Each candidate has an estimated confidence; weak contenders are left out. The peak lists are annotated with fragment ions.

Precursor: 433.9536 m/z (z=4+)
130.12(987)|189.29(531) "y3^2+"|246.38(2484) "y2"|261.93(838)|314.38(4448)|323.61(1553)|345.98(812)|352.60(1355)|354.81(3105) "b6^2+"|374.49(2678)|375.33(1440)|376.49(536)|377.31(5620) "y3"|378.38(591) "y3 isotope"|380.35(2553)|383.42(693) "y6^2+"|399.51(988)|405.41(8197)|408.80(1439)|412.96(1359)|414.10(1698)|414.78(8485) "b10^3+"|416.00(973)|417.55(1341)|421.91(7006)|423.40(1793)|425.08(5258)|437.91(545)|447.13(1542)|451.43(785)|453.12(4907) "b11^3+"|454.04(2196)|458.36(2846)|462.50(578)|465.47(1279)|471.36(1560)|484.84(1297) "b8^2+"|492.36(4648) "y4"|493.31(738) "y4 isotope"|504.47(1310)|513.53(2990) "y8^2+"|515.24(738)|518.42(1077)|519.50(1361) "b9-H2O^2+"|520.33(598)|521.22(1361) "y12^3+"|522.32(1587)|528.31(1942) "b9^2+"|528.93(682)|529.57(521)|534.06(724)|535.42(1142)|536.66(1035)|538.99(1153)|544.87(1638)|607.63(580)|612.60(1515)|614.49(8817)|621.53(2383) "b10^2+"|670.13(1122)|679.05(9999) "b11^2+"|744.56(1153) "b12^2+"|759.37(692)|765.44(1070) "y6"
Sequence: TANFHHPYSWDMVK
Chance of being right: 0.99
Alternatives: none found
PTMs: none
Calculated mass: 1731.7828 Da
Mass error: +1.5 ppm
Cleavages seen: 7 of 13
Source protein: Uncharacterized protein (A0A8W8HW99)
Residues the ladder does not order: T1-A2, N3-H6, P7-Y8, V13-K14

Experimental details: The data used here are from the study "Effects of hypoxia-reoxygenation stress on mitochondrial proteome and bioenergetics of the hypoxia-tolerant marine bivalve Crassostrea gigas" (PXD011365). In terms of species, the sample is from Magallana gigas. Cleaved with trypsin. Peptide fragmentation: CID. Expect fragment mass errors of up to 0.5 m/z.